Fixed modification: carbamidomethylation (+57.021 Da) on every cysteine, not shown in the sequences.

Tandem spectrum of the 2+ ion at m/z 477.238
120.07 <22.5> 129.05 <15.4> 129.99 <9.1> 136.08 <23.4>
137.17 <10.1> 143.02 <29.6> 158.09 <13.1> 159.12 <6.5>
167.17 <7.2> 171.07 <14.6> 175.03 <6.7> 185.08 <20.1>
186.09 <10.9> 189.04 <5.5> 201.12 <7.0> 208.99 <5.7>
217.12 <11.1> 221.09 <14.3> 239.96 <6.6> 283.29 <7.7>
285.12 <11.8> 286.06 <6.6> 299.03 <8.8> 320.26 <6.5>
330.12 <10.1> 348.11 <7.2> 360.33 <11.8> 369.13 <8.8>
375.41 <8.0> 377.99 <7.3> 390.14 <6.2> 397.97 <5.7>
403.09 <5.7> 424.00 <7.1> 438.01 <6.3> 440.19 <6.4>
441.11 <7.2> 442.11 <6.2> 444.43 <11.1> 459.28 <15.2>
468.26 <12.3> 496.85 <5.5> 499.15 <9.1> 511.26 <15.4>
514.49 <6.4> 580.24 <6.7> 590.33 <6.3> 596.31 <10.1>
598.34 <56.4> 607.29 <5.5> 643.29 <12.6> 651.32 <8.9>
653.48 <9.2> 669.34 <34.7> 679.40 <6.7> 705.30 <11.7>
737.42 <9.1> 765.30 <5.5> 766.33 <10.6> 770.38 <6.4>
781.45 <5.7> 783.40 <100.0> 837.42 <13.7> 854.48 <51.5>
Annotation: 136.08 [imm Y] | 167.17 [y1-18] | 171.07 [b2] | 185.08 [y1] | 285.12 [b3] | 330.12 [y2-18] | 348.11 [y2] | 468.26 [prec-18^2] | 511.26 [y3] | 580.24 [y4-18] | 598.34 [y4] | 651.32 [y5-18] | 669.34 [y5] | 765.30 [y6-18] | 766.33 [y6-17] | 783.40 [y6] | 837.42 [y7-17] | 854.48 [y7]
Best match: VANASYYR[Label:13C(6)15N(4)] - almost certain
Modifications: a heavy SILAC label on R8; Chemical formula: C36[13C]6H62N8[15N]4O13; Share of listed intensity explained: 49%; Cleavages seen: 7 of 7; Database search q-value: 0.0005; Protein match: U2 snRNP-associated SURP motif-containing protein (U2SURP, O15042); Taxon: Homo sapiens; Precursor neutral mass: 952.461 Da; Residues whose order the peaks leave open: none

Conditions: The origin of the sample is Homo sapiens. Sample conditions: strain: HEK293 Flp-In T-REx; material: whole cell lysate; medium: SILAC DMEM high glucose with 10% dialyzed FBS; time: 72 h after siRNA transfection; silac mix: TRABD siRNA versus non-targeting siRNA. Digestion enzyme: trypsin. The instrument was Orbitrap Ascend, and the fragmentation method was HCD. Fragments were measured at unit resolution, so match them within 0.5 m/z.